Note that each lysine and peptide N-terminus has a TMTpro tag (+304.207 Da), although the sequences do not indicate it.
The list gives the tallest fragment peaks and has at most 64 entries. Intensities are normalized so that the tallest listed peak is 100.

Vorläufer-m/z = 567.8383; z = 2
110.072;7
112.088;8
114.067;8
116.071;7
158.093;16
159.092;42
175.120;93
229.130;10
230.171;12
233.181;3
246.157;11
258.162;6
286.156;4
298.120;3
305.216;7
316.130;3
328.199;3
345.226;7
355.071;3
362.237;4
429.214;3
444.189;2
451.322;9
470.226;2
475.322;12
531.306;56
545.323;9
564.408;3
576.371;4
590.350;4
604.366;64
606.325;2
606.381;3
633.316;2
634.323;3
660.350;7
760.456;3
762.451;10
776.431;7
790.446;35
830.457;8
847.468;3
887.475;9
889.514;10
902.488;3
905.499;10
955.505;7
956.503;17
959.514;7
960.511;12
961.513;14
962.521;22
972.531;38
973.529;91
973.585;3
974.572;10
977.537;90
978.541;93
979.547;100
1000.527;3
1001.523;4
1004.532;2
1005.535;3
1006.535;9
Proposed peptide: GLEWVAR
Probability correct: 0.99
Mods: only the fixed ones
Precursor error: +9.0 ppm
Intensity explained: 38%
Bond coverage: 6 of 6
Neutral mass: 1133.662 Da
Peak identities: 112.088 = Imm-R-17 | 158.093 = y1-17 | 159.092 = Imm-W | 175.120 = y1 | 229.130 = y2-17 | 246.157 = y2 | 305.216 = tag ion | 328.199 = y3-17 | 345.226 = y3 | 362.237 = b1 | 429.214 = int LEW | 475.322 = b2 | 531.306 = y4 | 576.371 = a3 | 604.366 = b3 | 660.350 = y5 | 762.451 = a4 | 790.446 = b4 | 889.514 = b5

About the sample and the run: The material is from Mus musculus. Experimental condition: run type: fraction series; material: white adipose tissue; fraction: basic pH reverse phase fraction 34. The proteins had been digested by trypsin. The peptide ions were fragmented by HCD; the mass spectrometer was Q Exactive HF.